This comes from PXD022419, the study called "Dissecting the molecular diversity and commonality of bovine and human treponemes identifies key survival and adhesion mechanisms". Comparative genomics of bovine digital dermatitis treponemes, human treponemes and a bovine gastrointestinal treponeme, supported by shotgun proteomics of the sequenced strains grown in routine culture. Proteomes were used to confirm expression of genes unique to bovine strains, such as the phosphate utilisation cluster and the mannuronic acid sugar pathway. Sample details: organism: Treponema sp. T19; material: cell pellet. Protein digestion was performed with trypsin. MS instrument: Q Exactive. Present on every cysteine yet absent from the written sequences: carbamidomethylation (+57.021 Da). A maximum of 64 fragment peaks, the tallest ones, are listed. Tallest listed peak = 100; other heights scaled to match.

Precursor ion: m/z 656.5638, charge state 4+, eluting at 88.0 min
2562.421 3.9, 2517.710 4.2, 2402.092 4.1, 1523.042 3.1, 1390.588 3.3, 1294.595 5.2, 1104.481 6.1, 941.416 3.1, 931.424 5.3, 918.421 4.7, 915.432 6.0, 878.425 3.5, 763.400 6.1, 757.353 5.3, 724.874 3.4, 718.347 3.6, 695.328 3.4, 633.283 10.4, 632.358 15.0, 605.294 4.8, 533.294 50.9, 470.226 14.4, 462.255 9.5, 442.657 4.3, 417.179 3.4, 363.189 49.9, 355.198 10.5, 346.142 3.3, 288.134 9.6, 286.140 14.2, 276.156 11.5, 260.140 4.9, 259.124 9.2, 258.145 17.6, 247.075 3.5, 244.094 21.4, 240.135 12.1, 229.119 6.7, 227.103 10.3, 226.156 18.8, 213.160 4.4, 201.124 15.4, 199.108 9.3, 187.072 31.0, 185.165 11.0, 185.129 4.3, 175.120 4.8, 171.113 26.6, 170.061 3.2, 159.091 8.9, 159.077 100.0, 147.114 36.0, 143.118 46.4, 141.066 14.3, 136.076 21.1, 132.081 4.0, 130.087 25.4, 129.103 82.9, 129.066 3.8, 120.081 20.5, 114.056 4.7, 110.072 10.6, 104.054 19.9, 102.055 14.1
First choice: DAGLDPEKDYPKTWEDMVAVSEK [very strong]
Mass error: +3.9 ppm; Explained intensity: 84%; Bonds covered: 13 of 22; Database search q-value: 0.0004; Observed mass: 2622.226 Da
Peak assignments: 102.055 = immonium E; 104.054 = immonium M; 129.066 = int(AG); 129.103 = y1-18; 130.087 = y1-17; 136.076 = immonium Y; 143.118 = int(GL-28); 147.114 = y1; 159.077 = a2; 159.091 = immonium W; 171.113 = int(GL); 187.072 = b2; 199.108 = int(PE-28); 201.124 = int(LD-28); 226.156 = int(PK); 227.103 = int(PE); 229.119 = int(LD); 244.094 = b3; 247.075 = int(DM); 258.145 = y2-18; 259.124 = y2-17; 260.140 = int(TW-28); 276.156 = y2; 286.140 = int(GLD); 288.134 = int(TW); 346.142 = int(DMV); 355.198 = int(PEK); 363.189 = y3; 417.179 = int(TWE); 462.255 = y4; 470.226 = int(DPEK); 533.294 = y5; 632.358 = y6; 633.283 = int(PEKDY); 757.353 = int(PKTWED); 763.400 = y7; 878.425 = y8; 941.416 = b9; 1104.481 = b10; 1294.595 = y11